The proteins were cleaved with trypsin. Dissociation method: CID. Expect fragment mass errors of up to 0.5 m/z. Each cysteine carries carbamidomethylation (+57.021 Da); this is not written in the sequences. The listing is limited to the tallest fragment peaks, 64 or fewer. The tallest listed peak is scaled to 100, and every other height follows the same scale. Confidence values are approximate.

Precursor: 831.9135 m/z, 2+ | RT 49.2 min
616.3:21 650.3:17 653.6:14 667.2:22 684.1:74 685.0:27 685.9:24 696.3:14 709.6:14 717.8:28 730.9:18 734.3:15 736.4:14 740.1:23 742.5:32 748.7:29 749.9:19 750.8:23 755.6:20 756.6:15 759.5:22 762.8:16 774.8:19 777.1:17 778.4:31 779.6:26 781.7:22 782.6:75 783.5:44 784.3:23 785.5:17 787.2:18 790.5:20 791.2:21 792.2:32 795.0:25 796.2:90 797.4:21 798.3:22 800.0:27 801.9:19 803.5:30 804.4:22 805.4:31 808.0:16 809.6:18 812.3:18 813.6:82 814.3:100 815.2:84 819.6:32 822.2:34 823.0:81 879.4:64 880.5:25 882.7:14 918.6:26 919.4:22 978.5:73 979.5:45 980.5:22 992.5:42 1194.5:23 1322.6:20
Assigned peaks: 650.3 [y5-NH3], 667.2 [y5], 823.0 [p-H2O 2+], 879.4 [y7], 880.5 [y7 iso1], 978.5 [b10-H2O], 979.5 [b10-H2O iso1], 992.5 [y8], 1322.6 [y11]
Possible peptides:
1. APATTTQLPDDYLEK (fairly confident, 90%)
Chemical formula: C73H115N17O27; Calculated monoisotopic mass: 1661.8148 Da; Precursor mass error: -1.4 ppm; Matched intensity: 19%; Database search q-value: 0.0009; Observed mass: 1661.812 Da; Stretches of unproven order: A1-T4, T5-Q7, P9-D10, D11-K15